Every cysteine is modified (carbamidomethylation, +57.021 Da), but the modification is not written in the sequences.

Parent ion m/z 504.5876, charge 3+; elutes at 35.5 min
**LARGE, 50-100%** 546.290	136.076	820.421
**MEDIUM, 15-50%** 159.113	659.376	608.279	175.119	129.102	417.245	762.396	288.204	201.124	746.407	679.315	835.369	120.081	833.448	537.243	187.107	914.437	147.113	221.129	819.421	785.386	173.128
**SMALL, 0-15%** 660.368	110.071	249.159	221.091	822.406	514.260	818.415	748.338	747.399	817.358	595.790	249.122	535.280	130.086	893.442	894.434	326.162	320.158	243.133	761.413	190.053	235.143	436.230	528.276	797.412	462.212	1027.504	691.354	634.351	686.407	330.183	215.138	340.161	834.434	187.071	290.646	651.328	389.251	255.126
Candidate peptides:
* DQHGVAASSLEELR (very high)
Modifications: none; Elemental formula: C62H102N20O24; Calculated mass: 1510.7376 Da; Precursor error: +2.2 ppm; Explained intensity: 33%; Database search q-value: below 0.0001; Source protein: DNA fragmentation factor subunit alpha (Dffa, O54786); Residues: 30-43; Organism: Mus musculus; Neutral mass: 1510.741 Da
Ion assignments:
- immonium H, 110.071
- y1, 175.119
- y2, 288.204
- b7++, 340.161
- y3, 417.245
- y4-H2O, 528.276
- b5, 537.243
- y4, 546.290
- b6, 608.279
- y5, 659.376
- b7, 679.315
- y6, 746.407
- b8-H2O, 748.338
- b9-H2O, 835.369

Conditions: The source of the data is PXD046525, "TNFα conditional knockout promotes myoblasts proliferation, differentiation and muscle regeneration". Organism(s): Mus musculus. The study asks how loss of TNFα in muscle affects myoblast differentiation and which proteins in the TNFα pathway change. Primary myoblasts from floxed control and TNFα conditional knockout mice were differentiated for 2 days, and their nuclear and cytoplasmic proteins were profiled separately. Sample details: material: primary myoblasts; genotype: floxed control (Tnf flox); time: 2 days differentiation; extract: cytoplasmic protein fraction. For digestion, trypsin was used. Recorded with HCD fragmentation (instrument: Orbitrap Exploris 480).